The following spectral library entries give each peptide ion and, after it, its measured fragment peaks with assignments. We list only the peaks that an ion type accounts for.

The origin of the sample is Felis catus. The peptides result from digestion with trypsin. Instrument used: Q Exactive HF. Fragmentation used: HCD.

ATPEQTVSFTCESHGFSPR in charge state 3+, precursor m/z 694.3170
175.1183 ... 344 y1
272.1712 ... 209 y2
394.1968 ... 181 y7++
506.2773 ... 174 y4
560.7400 ... 149 y10++
563.2922 ... 999 y5
677.7849 ... 261 y12++
700.3481 ... 602 y6
787.3761 ... 330 y7
1019.4211 ... 707 y9
1120.4796 ... 766 y10
1354.5714 ... 884 y12
1453.6573 ... 265 y13
P(correct): 99%